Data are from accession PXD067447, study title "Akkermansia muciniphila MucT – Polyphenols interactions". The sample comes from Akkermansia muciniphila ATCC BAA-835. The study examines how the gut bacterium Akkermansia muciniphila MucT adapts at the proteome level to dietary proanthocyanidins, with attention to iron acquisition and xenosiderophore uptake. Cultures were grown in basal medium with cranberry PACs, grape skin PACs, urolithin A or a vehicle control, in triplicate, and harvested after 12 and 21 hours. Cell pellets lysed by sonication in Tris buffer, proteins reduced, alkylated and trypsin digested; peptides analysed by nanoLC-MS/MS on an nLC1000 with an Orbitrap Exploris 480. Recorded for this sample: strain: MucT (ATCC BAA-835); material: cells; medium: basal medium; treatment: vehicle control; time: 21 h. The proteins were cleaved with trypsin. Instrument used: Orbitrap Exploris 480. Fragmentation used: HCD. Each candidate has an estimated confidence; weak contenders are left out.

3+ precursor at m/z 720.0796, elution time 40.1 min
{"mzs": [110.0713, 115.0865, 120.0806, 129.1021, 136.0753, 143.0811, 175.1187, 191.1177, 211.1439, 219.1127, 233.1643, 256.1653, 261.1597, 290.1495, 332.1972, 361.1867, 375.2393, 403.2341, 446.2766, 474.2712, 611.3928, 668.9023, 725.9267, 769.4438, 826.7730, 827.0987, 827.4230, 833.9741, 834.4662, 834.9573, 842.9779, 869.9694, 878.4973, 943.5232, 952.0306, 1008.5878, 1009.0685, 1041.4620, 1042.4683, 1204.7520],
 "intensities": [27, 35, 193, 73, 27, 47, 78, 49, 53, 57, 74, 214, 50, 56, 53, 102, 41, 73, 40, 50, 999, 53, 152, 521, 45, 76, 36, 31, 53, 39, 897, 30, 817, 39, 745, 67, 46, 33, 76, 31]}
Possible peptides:
  AAIFAFSNDPVVVRQLALAR, very likely, 90%
Mods: none | Formula: C99H160N28O26 | Calculated mass: 2157.2059 Da | Mass error: +5.1 ppm | Matched intensity: 87% | Backbone bonds with an ion: 9 of 19 | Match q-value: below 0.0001 | Protein match: Pyruvate kinase (Amuc_0431, B2UNF7) | Taxon: Akkermansia muciniphila | Precursor neutral mass: 2157.217 Da | Stretches of unproven order: P10-A19
Fragment annotation: 175.1187 -> y1; 611.3928 -> y11^2; 668.9023 -> y12^2; 725.9267 -> y13^2; 769.4438 -> y14^2; 842.9779 -> y15^2; 878.4973 -> y16^2; 952.0306 -> y17^2; 143.0811 -> b2; 256.1653 -> b3; 403.2341 -> b4; 474.2712 -> b5; 1204.7520 -> y11-NH3; 833.9741 -> y15-H2O^2; 834.4662 -> y15-NH3^2; 943.5232 -> y17-NH3^2; 115.0865 -> a2; 375.2393 -> a4; 446.2766 -> a5; 191.1177 -> internal FA-CO; 219.1127 -> internal FA; 233.1643 -> internal IF-CO; 261.1597 -> internal IF; 332.1972 -> internal AIF; 120.0806 -> imm. F